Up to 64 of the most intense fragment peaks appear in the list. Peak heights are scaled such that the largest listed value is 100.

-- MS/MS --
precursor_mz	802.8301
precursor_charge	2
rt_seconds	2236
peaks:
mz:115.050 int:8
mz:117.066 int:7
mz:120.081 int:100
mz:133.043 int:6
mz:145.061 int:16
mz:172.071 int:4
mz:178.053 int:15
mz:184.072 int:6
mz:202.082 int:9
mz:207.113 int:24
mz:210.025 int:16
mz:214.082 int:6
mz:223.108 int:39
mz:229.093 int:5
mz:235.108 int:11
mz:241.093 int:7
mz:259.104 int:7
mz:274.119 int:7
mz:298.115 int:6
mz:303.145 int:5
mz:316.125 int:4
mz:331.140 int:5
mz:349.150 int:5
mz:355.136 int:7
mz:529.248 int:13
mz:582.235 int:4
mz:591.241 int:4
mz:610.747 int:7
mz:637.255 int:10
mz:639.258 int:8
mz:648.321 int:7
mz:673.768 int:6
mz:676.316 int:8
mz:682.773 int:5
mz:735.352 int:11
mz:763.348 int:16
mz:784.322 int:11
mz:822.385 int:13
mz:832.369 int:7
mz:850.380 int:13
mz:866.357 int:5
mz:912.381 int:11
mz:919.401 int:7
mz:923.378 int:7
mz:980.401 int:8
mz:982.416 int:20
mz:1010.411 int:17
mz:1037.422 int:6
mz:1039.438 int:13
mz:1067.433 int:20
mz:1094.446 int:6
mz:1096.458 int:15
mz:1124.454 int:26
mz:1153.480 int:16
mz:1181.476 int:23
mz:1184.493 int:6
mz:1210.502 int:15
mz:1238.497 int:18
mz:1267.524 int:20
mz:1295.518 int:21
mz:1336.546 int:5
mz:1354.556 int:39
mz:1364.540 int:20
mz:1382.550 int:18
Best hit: SGGGGGRFSSC(cam)GGGGGSFG (high, 99%)
Formula: C63H93N23O25S | Theoretical neutral mass: 1603.6434 Da | Source protein: Keratin, type II cytoskeletal 1 (KRT1, P04264) | Protein positions: 39-57 | Protein's organism: Homo sapiens | Neutral mass: 1603.646 Da | Termini: one end was not made by the enzyme | Order not fixed by the main ion series: S1-G2, G6-R7, F18-G19
Peak assignments:
223.11  y2
145.06  b2
202.08  b3
259.10  b4
316.13  b5
529.25  b7
676.32  b8
763.35  b9
850.38  b10
1010.41  b11
1067.43  b12
1124.45  b13
1181.48  b14
591.24  b14++
1238.50  b15
1295.52  b16
1382.55  b17
349.15  y4-H2O
184.07  b3-H2O
241.09  b4-H2O
298.12  b5-H2O
355.14  b6-H2O
832.37  b10-H2O
582.24  b14-H2O++
610.75  b15-H2O++
639.26  b16-H2O++
1364.54  b17-H2O
682.77  b17-H2O++
117.07  a2
648.32  a8
735.35  a9
822.39  a10
982.42  a11
1039.44  a12
1096.46  a13
1153.48  a14
1210.50  a15
1267.52  a16
1354.56  a17
115.05  int. GG
172.07  int. GGG
207.11  int. FS-CO
229.09  int. GGGG
235.11  int. FS
120.08  imm(F)
133.04  imm(C(cam))

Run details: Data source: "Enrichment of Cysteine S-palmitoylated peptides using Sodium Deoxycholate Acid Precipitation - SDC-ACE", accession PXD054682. Species listed for the study: Acyrthosiphon pisum and Mus musculus. Carbonate membrane enrichment, NEM blocking of free cysteines, Lys-C/trypsin digestion, TMTpro labelling, SDC acid precipitation, DTT de-palmitoylation and iodoacetamide alkylation, high-pH RP fractionation into 20 fractions; nanoLC C18, Orbitrap Exploris 480, HCD. Recorded for this sample: material: tissue membrane protein fraction (pooled TMT mix of six tissues); tmt channels: kidney, heart, brain, liver, brown adipose tissue, white adipose tissue (2 replicates each), tissue mixture; extract: SDC-ACE enriched de-palmitoylated peptides; method: TMTpro labelling, high pH RP fractionation, Orbitrap Exploris 480, HCD; fraction: high pH fraction 03. Protein cleavage by trypsin. MS2 fragmentation method: HCD.